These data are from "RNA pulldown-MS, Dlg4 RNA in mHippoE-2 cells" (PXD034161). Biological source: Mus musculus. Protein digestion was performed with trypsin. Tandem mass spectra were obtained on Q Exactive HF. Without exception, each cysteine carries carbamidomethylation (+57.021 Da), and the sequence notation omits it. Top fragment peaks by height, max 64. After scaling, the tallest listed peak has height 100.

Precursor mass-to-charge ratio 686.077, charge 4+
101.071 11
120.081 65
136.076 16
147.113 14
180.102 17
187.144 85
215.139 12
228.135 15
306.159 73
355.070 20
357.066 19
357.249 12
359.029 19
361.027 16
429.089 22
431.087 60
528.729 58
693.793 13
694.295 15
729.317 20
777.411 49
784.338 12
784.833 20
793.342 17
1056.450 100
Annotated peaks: Q immonium (101.071), a2+ (187.144), b2+ (215.139), int. VQ (228.135), y2+ (306.159), y9++ (528.729), y12++ (693.793), y12++ iso1 (694.295), y13++ (729.317), y14-H2O++ (784.338), y14-NH3++ (784.833), y14++ (793.342), y9+ (1056.450)
Likeliest peptide: TIEDDLVSALVQAGCIPENHGTDMR 90%
Modified residues: only the fixed ones | Chemical formula: C113H185N33O42S2 | Monoisotopic mass: 2740.2796 Da | Backbone bonds with an ion: 6 of 24 | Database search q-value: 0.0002